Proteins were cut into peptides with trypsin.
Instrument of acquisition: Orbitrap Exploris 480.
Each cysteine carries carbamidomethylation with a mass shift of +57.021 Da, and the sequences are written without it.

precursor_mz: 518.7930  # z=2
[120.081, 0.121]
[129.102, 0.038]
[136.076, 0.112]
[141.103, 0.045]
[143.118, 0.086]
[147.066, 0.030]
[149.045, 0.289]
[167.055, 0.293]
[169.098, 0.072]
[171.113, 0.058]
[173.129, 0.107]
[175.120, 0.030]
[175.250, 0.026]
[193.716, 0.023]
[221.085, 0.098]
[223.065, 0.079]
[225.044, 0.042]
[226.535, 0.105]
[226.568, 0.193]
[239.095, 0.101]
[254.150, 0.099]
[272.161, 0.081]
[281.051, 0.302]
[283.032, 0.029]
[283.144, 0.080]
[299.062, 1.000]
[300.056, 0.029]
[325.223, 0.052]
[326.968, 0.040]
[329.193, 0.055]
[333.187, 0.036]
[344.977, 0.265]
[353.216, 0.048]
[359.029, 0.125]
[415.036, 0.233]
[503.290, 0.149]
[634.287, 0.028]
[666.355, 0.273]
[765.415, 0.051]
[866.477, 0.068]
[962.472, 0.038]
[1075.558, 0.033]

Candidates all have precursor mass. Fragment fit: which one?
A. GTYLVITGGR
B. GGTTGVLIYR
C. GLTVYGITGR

Final answer: C, GLTVYGITGR.

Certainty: 99%
Marked peaks:
666.355: y6
503.290: y5
136.076: immonium Y
254.150: b3-H2O
143.118: a2
272.161: b3
866.477: y8
171.113: b2
765.415: y7
353.216: b4-H2O
333.187: y3
175.120: y1